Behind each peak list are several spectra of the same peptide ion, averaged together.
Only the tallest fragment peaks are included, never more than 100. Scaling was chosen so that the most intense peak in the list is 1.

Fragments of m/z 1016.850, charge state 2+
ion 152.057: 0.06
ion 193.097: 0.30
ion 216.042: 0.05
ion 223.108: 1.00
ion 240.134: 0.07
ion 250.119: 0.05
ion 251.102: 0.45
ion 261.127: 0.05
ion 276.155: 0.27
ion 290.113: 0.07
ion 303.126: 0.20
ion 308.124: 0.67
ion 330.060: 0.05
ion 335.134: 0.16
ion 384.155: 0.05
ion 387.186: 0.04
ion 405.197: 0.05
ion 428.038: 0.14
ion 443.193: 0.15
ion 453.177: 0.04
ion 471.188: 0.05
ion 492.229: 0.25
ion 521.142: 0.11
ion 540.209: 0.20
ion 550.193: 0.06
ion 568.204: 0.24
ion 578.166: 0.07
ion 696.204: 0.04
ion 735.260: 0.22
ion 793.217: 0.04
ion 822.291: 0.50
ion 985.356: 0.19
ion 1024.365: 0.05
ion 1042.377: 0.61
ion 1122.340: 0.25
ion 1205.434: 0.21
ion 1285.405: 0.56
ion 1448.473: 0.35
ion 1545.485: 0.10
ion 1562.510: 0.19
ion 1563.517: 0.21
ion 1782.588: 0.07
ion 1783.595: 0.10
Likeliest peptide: SYGYNYY(ph)GYSY(ph)SEKE (confidence 70%); alternatively SYGYNY(ph)YGYSY(ph)SEKE (confidence 25%)
The doubt is over which residue is modified.
Source protein: Tyrosine-protein kinase etk (etk, P38134)
Peak identities (first sequence):
* 216.042 = imm Y(ph)
* 223.108 = a2
* 251.102 = b2
* 276.155 = y2
* 290.113 = b3-H2O
* 308.124 = b3
* 335.134 = int GYN
* 384.155 = int YGY
* 387.186 = y3-H2O
* 405.197 = y3
* 443.193 = a4
* 453.177 = b4-H2O
* 471.188 = b4
* 492.229 = y4
* 521.142 = int NYY(ph)
* 568.204 = b5-NH3
* 578.166 = int NYY(ph)G
* 735.260 = y5
* 822.291 = y6
* 985.356 = y7
* 1024.365 = y8-H2O
* 1042.377 = y8
* 1285.405 = y9
* 1448.473 = y10
* 1545.485 = y11-NH3
* 1562.510 = y11
* 1563.517 = y11 M+1
* 1782.588 = y13
* 1783.595 = y13 M+1

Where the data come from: The specimen is from Escherichia coli. The data were collected using HCD fragmentation.